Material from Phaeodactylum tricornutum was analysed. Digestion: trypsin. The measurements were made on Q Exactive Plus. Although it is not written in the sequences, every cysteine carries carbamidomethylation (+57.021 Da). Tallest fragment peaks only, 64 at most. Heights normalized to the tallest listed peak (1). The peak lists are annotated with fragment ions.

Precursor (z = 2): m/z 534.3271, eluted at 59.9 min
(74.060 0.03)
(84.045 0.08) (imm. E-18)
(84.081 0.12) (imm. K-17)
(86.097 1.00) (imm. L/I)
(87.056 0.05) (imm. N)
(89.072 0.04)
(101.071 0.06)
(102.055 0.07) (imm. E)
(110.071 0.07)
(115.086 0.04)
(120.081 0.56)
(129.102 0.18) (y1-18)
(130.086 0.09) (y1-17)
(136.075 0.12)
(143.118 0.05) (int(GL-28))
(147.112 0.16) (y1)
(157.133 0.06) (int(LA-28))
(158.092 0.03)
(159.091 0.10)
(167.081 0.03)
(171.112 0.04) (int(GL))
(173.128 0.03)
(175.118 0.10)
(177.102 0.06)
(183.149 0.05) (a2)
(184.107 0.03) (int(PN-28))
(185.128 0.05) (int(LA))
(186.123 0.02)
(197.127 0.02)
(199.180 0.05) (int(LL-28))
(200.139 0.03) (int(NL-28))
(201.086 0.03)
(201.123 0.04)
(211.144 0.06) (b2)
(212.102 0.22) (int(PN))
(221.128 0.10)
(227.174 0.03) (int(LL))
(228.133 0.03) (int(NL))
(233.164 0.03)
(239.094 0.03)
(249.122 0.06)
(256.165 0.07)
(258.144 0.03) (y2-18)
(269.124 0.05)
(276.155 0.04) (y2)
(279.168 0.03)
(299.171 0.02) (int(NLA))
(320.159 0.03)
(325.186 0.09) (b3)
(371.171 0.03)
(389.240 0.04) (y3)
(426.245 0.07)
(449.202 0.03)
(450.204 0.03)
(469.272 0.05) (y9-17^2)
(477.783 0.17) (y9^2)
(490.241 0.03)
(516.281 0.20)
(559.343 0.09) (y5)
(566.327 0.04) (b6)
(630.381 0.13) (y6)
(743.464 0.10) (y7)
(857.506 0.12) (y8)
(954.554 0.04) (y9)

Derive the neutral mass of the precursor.
M = (m/z − 1.00728) × 2 = 1066.640 Da.

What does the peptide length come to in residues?
It contains 10 residues.

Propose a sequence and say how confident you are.
1) IPNLAGLLEK 99%

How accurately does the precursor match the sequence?
The theoretical value, m/z 534.3266, yields a relative error of +0.9 ppm.

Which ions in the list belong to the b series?
b2, b3 and b6.

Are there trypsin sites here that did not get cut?
Missed cleavages: none.

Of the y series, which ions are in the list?
y1, y2, y3, y5, y6, y7, y8 and y9.